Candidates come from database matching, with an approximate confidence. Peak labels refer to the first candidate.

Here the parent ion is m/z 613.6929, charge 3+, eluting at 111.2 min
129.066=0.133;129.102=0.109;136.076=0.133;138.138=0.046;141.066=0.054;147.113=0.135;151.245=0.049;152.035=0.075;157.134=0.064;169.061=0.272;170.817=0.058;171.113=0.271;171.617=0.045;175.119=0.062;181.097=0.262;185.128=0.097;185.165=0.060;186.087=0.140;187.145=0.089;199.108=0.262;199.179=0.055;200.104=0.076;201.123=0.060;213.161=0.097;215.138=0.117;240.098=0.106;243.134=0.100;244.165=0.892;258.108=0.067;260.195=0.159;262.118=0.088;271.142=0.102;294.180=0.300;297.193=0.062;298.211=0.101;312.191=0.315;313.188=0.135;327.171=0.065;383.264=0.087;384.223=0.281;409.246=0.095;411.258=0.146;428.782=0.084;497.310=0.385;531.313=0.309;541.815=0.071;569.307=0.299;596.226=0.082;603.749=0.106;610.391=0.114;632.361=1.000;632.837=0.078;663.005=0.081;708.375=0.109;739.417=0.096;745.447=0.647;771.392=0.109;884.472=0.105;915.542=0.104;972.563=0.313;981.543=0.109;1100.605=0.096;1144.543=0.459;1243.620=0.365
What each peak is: 147.113 -> y1; 244.165 -> y2; 531.313 -> y5; 632.361 -> y6; 745.447 -> y7; 915.542 -> y9; 972.563 -> y10; 185.128 -> b2; 313.188 -> b3; 384.223 -> b4; 497.310 -> b5; 610.391 -> b6; 981.543 -> b10; 129.102 -> y1-H2O; 541.815 -> y11-H2O(2+); 157.134 -> a2; 171.113 -> internal-GL; 186.087 -> internal-QG; 187.145 -> internal-LT-CO; 200.104 -> internal-AQ; 201.123 -> internal-SL; 215.138 -> internal-LT; 240.098 -> internal-EQ-H2O; 243.134 -> internal-LE; 258.108 -> internal-EQ; 271.142 -> internal-AQA; 298.211 -> internal-ALL
Assignment: LAQALLEQGGLLTSSLPK
P(correct): 0.99
Modified residues: none
Molecular formula: C82H143N21O26
Precursor error: +3.0 ppm
Intensity explained: 54%
Backbone bonds with an ion: 13 of 17
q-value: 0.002
Protein: Ankyrin repeat and LEM domain-containing protein 2 (Ankle2, Q6P1H6)
Position in protein: 108-125
Taxon: Mus musculus
Measured neutral mass: 1838.057 Da

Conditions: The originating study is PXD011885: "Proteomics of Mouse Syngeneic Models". Taxon: Mus musculus. Ten commonly used mouse syngeneic tumor models were characterised by proteomics, alongside genomics and transcriptomics, to compare them with human tumors for immuno-oncology model selection. Cells grown in vitro and tumors grown in immunocompetent strain-matched mice were split into membrane-enriched and soluble fractions. These runs are membrane fractions, one per model. Cleaved with trypsin. Spectra were recorded on Q Exactive using HCD fragmentation.